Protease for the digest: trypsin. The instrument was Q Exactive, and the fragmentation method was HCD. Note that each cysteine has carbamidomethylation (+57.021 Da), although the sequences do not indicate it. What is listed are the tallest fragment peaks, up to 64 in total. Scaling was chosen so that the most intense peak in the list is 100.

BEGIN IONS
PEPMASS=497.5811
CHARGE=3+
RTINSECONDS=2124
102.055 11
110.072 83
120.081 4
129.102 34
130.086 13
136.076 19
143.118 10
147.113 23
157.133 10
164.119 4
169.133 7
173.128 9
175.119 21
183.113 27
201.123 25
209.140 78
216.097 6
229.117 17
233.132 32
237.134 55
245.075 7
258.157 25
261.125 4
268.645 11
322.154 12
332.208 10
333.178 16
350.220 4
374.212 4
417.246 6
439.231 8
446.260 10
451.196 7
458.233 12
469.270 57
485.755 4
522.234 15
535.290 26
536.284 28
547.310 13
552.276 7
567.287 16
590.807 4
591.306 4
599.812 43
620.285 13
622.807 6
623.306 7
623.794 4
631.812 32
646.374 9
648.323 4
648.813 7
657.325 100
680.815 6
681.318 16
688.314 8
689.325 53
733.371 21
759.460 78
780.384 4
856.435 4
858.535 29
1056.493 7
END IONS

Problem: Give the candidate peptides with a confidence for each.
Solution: LDEVREQVAEM(+15.99)R (confidence 0.99)

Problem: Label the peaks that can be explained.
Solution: y1 +R 175.119, y2 +M(+15.99) 322.154, y3 +E 451.196, y4 +A 522.234, y9 2+ 567.287, y10 2+ +E 631.812, y11 2+ +D 689.325, b2 +LD 229.117, y2-CH4SO 258.157, y4-CH4SO 458.233, y9-CH4SO 2+ 535.290, y10-CH4SO 2+ 599.812, y10-H2O 2+ 622.807, y11-CH4SO 2+ 657.325, y11-NH3 2+ 680.815, a2 201.123, imm. E 102.055, y10-H2O 2+ isotope 623.306
Further peaks fit a co-eluting peptide: HVLVTLGEK, charge 2, m/z 498.30; its peaks: y1 147.113, b2 237.134, y3 333.178, b3 350.220, y4 446.260, y5 547.310, y6 646.374, y7 759.460